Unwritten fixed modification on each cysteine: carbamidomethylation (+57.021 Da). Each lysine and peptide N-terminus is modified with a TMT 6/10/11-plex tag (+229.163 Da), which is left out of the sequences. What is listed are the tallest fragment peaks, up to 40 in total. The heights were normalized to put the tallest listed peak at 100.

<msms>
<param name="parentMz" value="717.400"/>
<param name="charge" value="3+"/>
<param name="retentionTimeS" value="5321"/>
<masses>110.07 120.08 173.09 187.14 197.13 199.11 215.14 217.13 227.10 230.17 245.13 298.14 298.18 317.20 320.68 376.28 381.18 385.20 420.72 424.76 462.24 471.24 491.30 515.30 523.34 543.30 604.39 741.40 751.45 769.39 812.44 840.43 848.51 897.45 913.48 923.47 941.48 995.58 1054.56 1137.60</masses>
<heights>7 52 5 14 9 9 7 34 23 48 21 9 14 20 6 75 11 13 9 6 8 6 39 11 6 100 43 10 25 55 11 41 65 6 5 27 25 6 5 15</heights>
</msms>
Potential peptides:
- SPEPEATLTFPFLDK (prob. 0.99)
Modifications: only the fixed ones | Formula: C95[13C]8H158N18[15N]2O29 | Calculated mass: 2149.1713 Da | Intensity explained: 90% | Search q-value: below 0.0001 | Taxon: Mus musculus
Peak identities:
mz,ion
376.28,y1
491.30,y2
604.39,y3
751.45,y4
848.51,y5
424.76,y5(2+)
995.58,y6
317.20,b1
543.30,b3
769.39,b5
840.43,b6
941.48,b7
1054.56,b8
923.47,b7-H2O
1137.60,b9-H2O
515.30,a3
741.40,a5
812.44,a6
913.48,a7
173.09,int. AT
187.14,int. TL-CO
197.13,int. TL-H2O
199.11,int. PE-CO
215.14,int. TL
217.13,int. FP-CO
227.10,int. PE
245.13,int. FP
298.14,int. PEA
120.08,F immonium
230.17,whole tag

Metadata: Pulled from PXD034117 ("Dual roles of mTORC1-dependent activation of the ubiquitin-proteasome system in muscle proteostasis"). The sample derives from Mus musculus. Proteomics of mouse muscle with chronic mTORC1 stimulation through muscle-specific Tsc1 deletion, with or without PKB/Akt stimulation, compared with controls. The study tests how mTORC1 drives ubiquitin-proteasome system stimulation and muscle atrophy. Sample conditions: material: skeletal muscle. Proteolytic enzyme: trypsin. Instrument of acquisition: Q Exactive HF.